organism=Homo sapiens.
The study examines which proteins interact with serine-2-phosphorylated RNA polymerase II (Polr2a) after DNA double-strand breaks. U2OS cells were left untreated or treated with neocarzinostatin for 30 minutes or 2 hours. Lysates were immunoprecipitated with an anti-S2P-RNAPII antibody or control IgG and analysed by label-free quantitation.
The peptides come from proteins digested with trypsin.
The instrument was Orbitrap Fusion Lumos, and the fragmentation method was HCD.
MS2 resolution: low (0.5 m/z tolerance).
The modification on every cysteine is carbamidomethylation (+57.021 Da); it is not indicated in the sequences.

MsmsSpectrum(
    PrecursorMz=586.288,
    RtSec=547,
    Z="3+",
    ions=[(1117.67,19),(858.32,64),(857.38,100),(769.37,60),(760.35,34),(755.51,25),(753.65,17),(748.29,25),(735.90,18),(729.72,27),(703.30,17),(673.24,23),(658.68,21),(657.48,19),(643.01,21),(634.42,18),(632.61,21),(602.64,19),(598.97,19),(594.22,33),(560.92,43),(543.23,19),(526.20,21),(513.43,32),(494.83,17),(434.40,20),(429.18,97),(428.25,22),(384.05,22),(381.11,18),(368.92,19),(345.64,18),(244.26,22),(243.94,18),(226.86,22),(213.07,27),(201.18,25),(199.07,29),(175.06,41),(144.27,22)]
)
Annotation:
- 175.06: y1 +R
- 760.35: y7
- 857.38: y8 +P
- 429.18: y8(2+)
- 494.83: y9(2+) +M
- 428.25: b4
- 543.23: b5 +D
- 769.37: b7 +PE
- 598.97: y11-H2O(2+) or b11(2+)
- 858.32: y8 iso1
Rank 1: KADLDPEMPAEGKAER
Match confidence: 99%
Alternatives: -
Mods: none | Bonds covered: 6 of 15 | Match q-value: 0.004 | Source protein: Protein FAM83D (FAM83D, Q9H4H8) | Location: 343-358 | Measured neutral mass: 1755.842 Da | Order not fixed by the main ion series: K1-L4, P6-E7, A10-E15